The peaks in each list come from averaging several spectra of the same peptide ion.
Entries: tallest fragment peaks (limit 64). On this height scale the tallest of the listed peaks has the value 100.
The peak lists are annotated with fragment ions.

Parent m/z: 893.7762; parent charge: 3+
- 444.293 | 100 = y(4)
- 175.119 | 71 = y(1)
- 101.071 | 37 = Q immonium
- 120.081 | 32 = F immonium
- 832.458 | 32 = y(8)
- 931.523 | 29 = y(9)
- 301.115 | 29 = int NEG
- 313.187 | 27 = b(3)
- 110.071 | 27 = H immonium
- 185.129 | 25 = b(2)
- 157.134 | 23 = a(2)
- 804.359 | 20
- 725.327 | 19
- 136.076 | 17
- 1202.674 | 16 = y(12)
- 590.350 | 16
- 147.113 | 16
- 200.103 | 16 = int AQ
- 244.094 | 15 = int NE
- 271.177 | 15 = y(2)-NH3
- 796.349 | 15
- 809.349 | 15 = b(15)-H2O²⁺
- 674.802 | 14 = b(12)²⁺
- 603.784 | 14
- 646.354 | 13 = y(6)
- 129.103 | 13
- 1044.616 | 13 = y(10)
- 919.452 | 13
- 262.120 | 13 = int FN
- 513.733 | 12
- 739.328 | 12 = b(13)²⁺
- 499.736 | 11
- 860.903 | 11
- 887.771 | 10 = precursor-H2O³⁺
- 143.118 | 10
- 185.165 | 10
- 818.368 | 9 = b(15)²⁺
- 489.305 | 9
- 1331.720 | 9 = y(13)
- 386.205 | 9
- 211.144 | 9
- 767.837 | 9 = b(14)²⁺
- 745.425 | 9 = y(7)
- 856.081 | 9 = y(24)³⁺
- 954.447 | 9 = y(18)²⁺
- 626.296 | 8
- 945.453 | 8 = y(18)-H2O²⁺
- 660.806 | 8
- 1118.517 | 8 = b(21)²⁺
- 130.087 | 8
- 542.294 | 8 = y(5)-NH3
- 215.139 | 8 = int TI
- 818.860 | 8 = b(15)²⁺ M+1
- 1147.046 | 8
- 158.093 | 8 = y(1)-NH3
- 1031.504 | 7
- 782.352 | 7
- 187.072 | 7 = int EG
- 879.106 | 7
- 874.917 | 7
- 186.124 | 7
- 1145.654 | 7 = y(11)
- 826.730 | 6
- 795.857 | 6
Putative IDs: {"IAQFNVVSEAHNEGTIVSVSDGVIR, carrying a potassium ion in place of a proton (+37.956 Da) at an undetermined site": 0.99}
From protein: ATP synthase subunit alpha (atpA, P0ABB0)

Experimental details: The sample was prepared from Escherichia coli. Fragmentation mode: HCD.